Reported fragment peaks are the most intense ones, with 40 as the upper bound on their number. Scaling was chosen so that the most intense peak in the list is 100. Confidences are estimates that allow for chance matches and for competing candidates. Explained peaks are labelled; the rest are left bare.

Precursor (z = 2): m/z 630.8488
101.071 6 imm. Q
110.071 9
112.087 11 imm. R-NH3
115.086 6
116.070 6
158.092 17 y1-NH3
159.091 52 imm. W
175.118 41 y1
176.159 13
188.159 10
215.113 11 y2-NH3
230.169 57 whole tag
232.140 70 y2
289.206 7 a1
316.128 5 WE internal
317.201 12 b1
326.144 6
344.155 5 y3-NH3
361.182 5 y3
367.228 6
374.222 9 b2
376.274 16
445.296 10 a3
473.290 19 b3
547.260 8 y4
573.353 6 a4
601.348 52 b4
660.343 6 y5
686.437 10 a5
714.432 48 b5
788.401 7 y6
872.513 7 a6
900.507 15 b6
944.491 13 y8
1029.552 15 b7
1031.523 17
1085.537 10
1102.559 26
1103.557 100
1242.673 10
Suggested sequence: [TMT6plex]-SGVQLWEGR
ID confidence: confident
Next best: none found
PTMs: a TMT 6/10/11-plex tag on the N-terminus | Molecular formula: C53[13C]4H90N15[15N]O16 | Calculated mass: 1259.6825 Da | Precursor mass error: +0.4 ppm | Intensity explained: 69% | Bonds covered: 8 of 8 | Species: Nematostella vectensis | Neutral mass: 1259.683 Da | Order not fixed by the main ion series: none

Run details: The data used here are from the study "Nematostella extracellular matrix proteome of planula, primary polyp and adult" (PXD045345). Sample organism: Nematostella vectensis. Sample details: material: decellularized mesoglea (extracellular matrix). The enzyme used for digestion was trypsin. Instrument of acquisition: Q Exactive.